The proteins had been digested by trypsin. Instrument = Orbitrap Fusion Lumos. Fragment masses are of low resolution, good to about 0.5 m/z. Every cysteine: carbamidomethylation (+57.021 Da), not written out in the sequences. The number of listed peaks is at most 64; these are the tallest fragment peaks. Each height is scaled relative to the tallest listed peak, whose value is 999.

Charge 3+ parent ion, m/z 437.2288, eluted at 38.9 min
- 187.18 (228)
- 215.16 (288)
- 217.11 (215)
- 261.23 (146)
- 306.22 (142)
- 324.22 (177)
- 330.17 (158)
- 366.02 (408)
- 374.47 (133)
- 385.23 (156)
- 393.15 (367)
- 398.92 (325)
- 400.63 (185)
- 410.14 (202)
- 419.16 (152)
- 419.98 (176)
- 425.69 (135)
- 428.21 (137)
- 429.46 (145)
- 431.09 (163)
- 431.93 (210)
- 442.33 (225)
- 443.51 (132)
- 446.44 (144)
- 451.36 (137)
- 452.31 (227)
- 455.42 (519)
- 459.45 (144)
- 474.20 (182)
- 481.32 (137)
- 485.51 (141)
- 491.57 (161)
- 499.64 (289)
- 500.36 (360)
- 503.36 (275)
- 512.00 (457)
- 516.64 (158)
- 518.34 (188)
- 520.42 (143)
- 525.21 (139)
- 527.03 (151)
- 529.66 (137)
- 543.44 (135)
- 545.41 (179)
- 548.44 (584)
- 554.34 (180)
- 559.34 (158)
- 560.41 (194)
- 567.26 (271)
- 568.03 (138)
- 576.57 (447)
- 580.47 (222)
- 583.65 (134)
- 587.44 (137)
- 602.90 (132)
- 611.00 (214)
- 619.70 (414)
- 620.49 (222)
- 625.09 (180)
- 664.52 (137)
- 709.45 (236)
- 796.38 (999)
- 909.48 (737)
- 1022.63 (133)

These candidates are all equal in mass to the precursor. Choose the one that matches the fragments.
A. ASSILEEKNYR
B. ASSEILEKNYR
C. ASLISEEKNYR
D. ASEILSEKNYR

The answer is D. b and y ions with a match: 8 for A, 7 for B, 9 for C and 13 for D.

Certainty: 99%
Fragment annotation: b7(2+) (366.02), y6(2+) (398.92), y3 (452.31), y7(2+) (455.42), y8(2+) (512.00), y9(2+) (576.57), y4 (580.47), y10(2+) (619.70), y5 (709.45), y6 (796.38), y7 (909.48), y8 (1022.63)